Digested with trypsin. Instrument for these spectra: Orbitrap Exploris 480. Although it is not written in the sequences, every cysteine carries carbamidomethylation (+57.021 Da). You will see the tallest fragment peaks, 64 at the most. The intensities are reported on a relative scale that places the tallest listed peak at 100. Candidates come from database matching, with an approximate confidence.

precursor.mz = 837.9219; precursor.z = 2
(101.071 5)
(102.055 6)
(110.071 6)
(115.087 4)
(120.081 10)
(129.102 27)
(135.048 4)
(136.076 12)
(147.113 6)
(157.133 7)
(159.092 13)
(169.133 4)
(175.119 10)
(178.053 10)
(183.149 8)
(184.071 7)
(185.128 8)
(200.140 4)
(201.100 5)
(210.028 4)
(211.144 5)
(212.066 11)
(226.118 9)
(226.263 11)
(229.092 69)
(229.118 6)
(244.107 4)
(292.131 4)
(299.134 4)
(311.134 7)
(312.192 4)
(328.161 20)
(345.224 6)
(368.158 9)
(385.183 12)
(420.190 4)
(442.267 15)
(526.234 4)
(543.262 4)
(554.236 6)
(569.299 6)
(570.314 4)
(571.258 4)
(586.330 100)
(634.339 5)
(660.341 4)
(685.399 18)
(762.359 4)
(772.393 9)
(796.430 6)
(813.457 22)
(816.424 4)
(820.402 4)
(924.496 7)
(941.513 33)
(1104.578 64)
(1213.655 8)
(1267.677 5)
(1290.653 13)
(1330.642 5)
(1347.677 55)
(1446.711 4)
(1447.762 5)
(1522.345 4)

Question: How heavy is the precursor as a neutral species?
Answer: A neutral mass of 1673.829 Da follows from (m/z − 1.00728) × 2.

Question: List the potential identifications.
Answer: GNGVGWYQQVPGSGLR (very high)

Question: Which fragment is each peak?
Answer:
| m/z | ion |
|---|---|
| 101.071 | Q immonium |
| 136.076 | Y immonium |
| 159.092 | W immonium |
| 175.119 | y(1)+ |
| 201.100 | a(3)+ |
| 212.066 | b(3)-NH3+ |
| 229.092 | b(3)+ |
| 244.107 | internal GW |
| 292.131 | internal YQ |
| 299.134 | internal PGSG |
| 311.134 | b(4)-NH3+ |
| 328.161 | b(4)+ |
| 345.224 | y(3)+ |
| 368.158 | b(5)-NH3+ |
| 385.183 | b(5)+ |
| 420.190 | internal YQQ |
| 554.236 | b(6)-NH3+ |
| 569.299 | y(6)-NH3+ |
| 571.258 | b(6)+ |
| 586.330 | y(6)+ |
| 685.399 | y(7)+ |
| 796.430 | y(8)-NH3+ |
| 813.457 | y(8)+ |
| 924.496 | y(9)-NH3+ |
| 941.513 | y(9)+ |
| 1104.578 | y(10)+ |
| 1290.653 | y(11)+ |
| 1347.677 | y(12)+ |

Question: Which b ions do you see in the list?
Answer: b3, b4, b5 and b6.

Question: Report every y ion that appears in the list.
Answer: y1, y3, y6, y7, y8, y9, y10, y11 and y12.

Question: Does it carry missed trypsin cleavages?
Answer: No missed sites.

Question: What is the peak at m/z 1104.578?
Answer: m/z 1104.578 is assigned as y(10)+, that is, the last 10 residues (YQQVPGSGLR), charge 1+.